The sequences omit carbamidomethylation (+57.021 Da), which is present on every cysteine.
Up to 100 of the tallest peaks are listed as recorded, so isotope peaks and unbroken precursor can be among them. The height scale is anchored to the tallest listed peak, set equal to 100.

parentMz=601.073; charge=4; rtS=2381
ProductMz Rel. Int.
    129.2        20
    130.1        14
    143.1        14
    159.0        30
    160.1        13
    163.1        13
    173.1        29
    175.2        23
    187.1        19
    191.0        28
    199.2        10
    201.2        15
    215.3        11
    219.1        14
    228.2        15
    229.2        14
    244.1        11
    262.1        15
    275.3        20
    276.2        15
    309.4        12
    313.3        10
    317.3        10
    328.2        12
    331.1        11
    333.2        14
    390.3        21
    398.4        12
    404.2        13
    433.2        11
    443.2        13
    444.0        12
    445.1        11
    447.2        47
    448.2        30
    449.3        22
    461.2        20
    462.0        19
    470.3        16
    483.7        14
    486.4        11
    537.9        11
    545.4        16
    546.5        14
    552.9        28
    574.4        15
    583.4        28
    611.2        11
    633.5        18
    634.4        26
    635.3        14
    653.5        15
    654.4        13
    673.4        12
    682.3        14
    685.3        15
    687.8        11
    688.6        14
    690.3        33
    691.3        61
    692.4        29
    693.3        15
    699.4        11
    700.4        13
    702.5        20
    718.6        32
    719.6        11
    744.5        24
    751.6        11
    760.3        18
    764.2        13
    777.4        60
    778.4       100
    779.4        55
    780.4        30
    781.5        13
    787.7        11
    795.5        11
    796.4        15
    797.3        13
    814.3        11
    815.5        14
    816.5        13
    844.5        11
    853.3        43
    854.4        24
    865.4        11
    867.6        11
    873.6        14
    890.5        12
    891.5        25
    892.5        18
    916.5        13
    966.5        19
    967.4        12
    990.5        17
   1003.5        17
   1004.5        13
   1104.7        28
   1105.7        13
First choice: LGRPEENGLMSITSTLQAIDKK
Match probability: 99%
Mods: none
Backbone bonds with an ion: 12 of 21
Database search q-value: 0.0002
Measured neutral mass: 2400.263 Da
Peak assignments:
275.3  y2
390.3  y3
574.4  y5
702.5  y6
815.5  y7
916.5  y8
1003.5  y9
1104.7  y10
718.6  y13²⁺
682.3  b6
796.4  b7
853.3  b8
966.5  b9
778.4  b7-H2O
143.1  a2
691.3  b13-H2O²⁺ or b13-NH3²⁺
779.4  b7-H2O+i
854.4  b8+i
967.4  b9+i
1004.5  y9+i
1105.7  y10+i

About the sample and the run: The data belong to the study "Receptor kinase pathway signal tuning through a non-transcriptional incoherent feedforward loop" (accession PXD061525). The sample under study is from Arabidopsis thaliana. Sample details: treatment: mock; material: seedlings; time: 2 h treatment; extract: anti-GFP immunoprecipitate, MAKR5 gel band 60-100 kDa. The peptides come from proteins digested with trypsin. Instrument used: Orbitrap Fusion. Low-resolution MS/MS; allow 0.5 m/z on fragment masses.